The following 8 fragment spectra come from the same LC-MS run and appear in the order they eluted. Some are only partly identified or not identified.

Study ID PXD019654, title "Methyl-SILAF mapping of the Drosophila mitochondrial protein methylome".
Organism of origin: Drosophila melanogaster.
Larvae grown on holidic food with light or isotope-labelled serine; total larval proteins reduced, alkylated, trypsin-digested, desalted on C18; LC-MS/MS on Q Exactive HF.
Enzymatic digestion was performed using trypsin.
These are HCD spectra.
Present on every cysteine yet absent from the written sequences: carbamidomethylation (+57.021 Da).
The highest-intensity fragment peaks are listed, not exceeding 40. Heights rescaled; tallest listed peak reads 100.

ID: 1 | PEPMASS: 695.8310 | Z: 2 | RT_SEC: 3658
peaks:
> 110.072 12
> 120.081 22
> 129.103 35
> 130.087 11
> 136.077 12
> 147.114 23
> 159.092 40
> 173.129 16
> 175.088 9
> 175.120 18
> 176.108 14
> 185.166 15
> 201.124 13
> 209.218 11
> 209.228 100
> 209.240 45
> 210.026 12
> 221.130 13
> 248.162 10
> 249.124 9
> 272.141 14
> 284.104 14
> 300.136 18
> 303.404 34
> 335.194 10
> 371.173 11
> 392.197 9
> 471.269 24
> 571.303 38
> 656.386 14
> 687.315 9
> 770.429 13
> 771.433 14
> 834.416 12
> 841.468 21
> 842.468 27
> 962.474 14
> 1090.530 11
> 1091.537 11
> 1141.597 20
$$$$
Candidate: WNGAGAHTNFSTK
Estimated probability: 0.99
PTMs: none; Chemical formula: C61H87N19O19; Mass error: +3.5 ppm; Share of listed intensity explained: 30%; Bonds covered: 6 of 12; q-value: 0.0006; Neutral mass: 1389.647 Da; Residues the ladder does not order: W1-N2, G3-A4, G5-A6, H7-F10
Interpreted peaks:
  147.114 y1
  248.162 y2
  335.194 y3
  834.416 y7
  962.474 y9
  1090.530 y11
  129.103 y1-H2O
  130.087 y1-NH3
  284.104 b2-NH3
  687.315 parent-NH3++
  110.072 immonium H
  120.081 immonium F
  159.092 immonium W
  1091.537 y11 M+1

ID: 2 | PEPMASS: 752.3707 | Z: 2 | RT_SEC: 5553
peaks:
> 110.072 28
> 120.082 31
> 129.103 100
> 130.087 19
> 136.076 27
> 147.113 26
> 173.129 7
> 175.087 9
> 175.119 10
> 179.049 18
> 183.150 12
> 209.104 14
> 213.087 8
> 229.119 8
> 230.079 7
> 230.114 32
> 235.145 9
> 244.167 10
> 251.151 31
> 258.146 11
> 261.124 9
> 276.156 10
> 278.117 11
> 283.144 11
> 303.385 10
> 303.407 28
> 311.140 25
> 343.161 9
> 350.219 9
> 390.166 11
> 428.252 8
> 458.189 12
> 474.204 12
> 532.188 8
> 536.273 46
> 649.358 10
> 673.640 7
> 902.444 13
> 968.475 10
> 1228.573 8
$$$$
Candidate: KFDSDVYLPYEK
Estimated probability: 0.85
PTMs: none; Chemical formula: C71H102N14O22; Mass error: -1.6 ppm; Share of listed intensity explained: 44%; Bonds covered: 4 of 11; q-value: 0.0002; Neutral mass: 1502.727 Da; Residues the ladder does not order: K1-Y7, P9-Y10
Interpreted peaks:
  147.113 y1
  276.156 y2
  536.273 y4
  649.358 y5
  968.475 b8
  129.103 y1-H2O
  130.087 y1-NH3
  258.146 y2-H2O
  390.166 int(PYE)
  120.082 immonium F
  136.076 immonium Y

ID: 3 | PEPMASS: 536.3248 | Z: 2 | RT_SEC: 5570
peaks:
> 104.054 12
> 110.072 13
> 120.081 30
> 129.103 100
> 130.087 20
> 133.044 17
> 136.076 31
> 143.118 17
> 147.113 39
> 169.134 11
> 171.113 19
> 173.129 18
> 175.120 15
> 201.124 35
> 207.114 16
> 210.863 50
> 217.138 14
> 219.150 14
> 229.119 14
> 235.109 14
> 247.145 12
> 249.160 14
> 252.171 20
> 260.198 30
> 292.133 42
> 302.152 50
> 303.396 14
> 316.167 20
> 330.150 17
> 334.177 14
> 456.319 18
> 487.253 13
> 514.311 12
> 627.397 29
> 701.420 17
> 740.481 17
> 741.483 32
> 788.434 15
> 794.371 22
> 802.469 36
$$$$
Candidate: [Formyl]-LKTDNLVLK
Estimated probability: 0.90
PTMs: formylation on the N-terminus; Chemical formula: C48H86N12O15; Mass error: +1.4 ppm; Share of listed intensity explained: 28%; Bonds covered: 4 of 8; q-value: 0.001; Neutral mass: 1070.635 Da; Residues the ladder does not order: L1-K2, D4-V7
Interpreted peaks:
  147.113 y1
  260.198 y2
  701.420 y6
  802.469 y7
  129.103 y1-H2O
  130.087 y1-NH3
  252.171 b2-H2O

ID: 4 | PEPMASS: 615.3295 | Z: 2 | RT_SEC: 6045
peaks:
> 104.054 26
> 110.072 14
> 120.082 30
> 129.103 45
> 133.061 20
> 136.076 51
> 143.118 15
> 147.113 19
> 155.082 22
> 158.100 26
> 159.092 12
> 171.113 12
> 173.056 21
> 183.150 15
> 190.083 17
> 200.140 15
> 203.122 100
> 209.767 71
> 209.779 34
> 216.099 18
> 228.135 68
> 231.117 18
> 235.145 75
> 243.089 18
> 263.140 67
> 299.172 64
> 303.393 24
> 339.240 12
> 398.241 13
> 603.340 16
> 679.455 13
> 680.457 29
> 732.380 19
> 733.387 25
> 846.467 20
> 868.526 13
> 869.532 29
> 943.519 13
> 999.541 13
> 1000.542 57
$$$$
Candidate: MVGPIEEVVEK
Estimated probability: 0.80
Neutral mass: 1228.644 Da
Interpreted peaks:
  147.113 y1
  603.340 y5
  732.380 y6
  999.541 y9
  231.117 b2
  129.103 y1-H2O
  203.122 a2
  104.054 immonium M

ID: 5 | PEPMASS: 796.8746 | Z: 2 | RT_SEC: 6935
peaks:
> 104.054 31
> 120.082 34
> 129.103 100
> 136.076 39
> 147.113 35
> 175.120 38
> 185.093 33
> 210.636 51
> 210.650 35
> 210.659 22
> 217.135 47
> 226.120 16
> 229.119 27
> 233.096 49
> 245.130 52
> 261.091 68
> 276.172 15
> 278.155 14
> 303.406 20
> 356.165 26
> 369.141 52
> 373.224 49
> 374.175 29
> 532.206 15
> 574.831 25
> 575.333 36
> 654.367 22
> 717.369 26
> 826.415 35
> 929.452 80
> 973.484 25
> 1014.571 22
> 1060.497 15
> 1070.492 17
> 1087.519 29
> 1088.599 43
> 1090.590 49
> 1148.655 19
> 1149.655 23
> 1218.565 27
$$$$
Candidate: EMLMNFGDKFTMK with an M+1 precursor
Estimated probability: 0.99
PTMs: none; Chemical formula: C70H110N16O20S3; Share of listed intensity explained: 39%; Bonds covered: 8 of 12; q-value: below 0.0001; Neutral mass: 1591.735 Da (M+1 peak); Residues the ladder does not order: E1-M2, G7-D8, K9-T11
Interpreted peaks:
  147.113 y1
  278.155 y2
  654.367 y5
  826.415 y7
  973.484 y8
  1087.519 y9
  1218.565 y10
  261.091 b2
  374.175 b3
  129.103 y1-H2O
  1070.492 y9-NH3
  356.165 b3-H2O
  233.096 a2
  104.054 immonium M
  120.082 immonium F

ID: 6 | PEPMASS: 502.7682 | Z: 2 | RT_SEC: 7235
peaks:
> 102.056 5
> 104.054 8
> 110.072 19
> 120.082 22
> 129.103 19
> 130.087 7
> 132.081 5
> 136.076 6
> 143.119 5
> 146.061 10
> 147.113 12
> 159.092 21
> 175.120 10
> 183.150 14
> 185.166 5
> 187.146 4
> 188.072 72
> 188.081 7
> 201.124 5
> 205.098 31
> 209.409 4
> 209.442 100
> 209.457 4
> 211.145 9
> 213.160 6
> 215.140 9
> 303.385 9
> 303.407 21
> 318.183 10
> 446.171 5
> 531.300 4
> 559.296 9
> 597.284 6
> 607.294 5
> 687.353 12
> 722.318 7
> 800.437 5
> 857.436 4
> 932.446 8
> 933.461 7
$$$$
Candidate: KLDMAQLW
Estimated probability: 0.65
Neutral mass: 1003.522 Da
Interpreted peaks:
  205.098 y1
  318.183 y2
  559.296 b5
  687.353 b6
  800.437 b7
  531.300 a5
  104.054 immonium M
  159.092 immonium W

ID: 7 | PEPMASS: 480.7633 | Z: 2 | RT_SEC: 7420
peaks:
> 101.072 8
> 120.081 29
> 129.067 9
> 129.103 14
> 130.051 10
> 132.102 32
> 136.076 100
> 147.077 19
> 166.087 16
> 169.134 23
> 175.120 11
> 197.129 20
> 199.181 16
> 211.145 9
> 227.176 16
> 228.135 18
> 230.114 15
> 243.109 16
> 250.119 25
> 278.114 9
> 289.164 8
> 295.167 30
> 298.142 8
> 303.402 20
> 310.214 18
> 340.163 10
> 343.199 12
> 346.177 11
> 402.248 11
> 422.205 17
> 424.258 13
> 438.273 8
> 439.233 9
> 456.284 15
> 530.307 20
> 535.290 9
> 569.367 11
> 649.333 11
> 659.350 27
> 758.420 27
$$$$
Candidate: AGNPVLNYL
Estimated probability: 0.99
PTMs: none; Chemical formula: C44H69N11O13; Mass error: +4.6 ppm; Share of listed intensity explained: 40%; Bonds covered: 6 of 8; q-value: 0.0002; Neutral mass: 959.512 Da; Residues the ladder does not order: A1-G2, L6-N7
Interpreted peaks:
  132.102 y1
  295.167 y2
  129.067 b2
  243.109 b3
  340.163 b4
  439.233 b5
  422.205 b5-NH3
  535.290 b6-NH3
  649.333 b7-NH3
  101.072 a2
  310.214 int(PVL)
  424.258 int(NPVL)
  136.076 immonium Y

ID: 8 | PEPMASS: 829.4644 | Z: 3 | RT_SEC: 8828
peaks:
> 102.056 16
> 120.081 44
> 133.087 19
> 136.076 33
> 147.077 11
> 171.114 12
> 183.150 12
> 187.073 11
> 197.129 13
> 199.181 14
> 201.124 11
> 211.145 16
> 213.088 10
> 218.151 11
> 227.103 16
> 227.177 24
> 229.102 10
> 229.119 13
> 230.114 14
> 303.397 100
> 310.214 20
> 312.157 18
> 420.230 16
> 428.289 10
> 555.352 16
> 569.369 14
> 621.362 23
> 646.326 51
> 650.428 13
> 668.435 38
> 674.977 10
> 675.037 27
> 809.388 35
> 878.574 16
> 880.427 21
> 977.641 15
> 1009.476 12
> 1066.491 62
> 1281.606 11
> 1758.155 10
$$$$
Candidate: LLTQLVPIVVETLGEAYPEMAAK with an M+1 precursor
Estimated probability: 0.99
PTMs: none; Chemical formula: C114H189N25O34S; Share of listed intensity explained: 62%; Bonds covered: 12 of 22; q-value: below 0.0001; Neutral mass: 2485.371 Da (M+1 peak); Residues the ladder does not order: T3-L5, P7-I8, V10-L13, P18-E19, M20-A21, A22-K23
Interpreted peaks:
  218.151 y2
  420.230 y4
  646.326 y6
  809.388 y7
  880.427 y8
  1009.476 y9
  1066.491 y10
  227.177 b2
  569.369 b5
  668.435 b6
  878.574 b8
  977.641 b9
  201.124 y2-NH3
  310.214 b3-H2O
  650.428 b6-H2O
  199.181 a2
  171.114 int(LG)
  183.150 int(PI-CO)
  187.073 int(GE)
  197.129 int(VP)
  211.145 int(PI)
  227.103 int(PE)
  229.119 int(VE)
  230.114 int(TQ)
  102.056 immonium E
  136.076 immonium Y